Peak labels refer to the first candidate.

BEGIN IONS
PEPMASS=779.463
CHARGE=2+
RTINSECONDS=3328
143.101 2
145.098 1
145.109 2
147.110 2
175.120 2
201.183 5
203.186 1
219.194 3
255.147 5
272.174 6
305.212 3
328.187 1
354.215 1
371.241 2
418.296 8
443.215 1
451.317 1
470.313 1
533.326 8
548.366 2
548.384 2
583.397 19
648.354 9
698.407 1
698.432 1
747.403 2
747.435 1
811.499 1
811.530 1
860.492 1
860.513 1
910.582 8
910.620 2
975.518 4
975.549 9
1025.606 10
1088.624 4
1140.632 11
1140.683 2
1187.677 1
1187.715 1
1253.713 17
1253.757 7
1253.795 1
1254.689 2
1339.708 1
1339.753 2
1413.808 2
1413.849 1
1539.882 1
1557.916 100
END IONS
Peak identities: 175.120 = y_1, 255.147 = y_2-17, 272.174 = y_2, 305.212 = intact tag, 328.187 = internal DVI, 354.215 = y_3-17, 371.241 = y_3, 418.296 = b_1, 443.215 = internal DDVI, 470.313 = y_4, 533.326 = b_2, 583.397 = y_5, 648.354 = b_3, 698.407 = y_6, 811.499 = y_7, 860.513 = b_5, 910.582 = y_8, 975.518 = b_6, 1025.606 = y_9, 1088.624 = b_7, 1140.632 = y_10, 1187.677 = b_8, 1557.916 = precursor
Best hit: (itraq8)-LDDVIDLVVPR (prob. 99%)
Elemental formula: C63[13C]7H120N17[15N]O21
Monoisotopic mass: 1556.9081 Da
Matched intensity: 73%
Precursor neutral mass: 1556.911 Da
Order taken from the database: none

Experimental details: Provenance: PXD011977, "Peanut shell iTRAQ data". The sample derives from Arachis hypogaea. Sample conditions: run type: fraction series; material: shell; extract: high-pH reversed-phase peptide fraction; itraq channels: mixed treatment conditions. Proteolysis: trypsin. Measurements were performed with TripleTOF 5600 as the instrument.